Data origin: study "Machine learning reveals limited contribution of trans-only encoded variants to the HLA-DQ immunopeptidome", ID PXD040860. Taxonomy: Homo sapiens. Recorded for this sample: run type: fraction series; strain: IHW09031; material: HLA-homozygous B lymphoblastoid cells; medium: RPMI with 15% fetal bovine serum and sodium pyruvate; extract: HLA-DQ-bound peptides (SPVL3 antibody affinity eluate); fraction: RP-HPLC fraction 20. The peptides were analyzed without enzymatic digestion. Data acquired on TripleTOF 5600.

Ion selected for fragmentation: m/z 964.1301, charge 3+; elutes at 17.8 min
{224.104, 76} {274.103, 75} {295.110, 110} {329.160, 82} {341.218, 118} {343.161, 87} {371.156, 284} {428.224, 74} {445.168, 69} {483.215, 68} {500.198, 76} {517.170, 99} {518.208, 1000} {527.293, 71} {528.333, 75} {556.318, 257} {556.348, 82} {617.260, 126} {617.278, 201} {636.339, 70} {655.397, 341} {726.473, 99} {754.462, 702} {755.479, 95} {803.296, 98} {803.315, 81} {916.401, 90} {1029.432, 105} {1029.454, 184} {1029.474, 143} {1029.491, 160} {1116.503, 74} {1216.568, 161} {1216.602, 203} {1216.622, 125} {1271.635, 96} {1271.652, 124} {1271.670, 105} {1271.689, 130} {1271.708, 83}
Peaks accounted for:
1029.454  b(9)
1216.568  b(20)++
1271.670  y(11)-H2O
803.296  b(7)
1116.503  b(18)++
636.339  y(11)-H2O++
445.168  b(4)
Sequence: DSNQENDLLWEEKFPERTTVTELP (prob. 60%) or something unlisted (prob. 40%)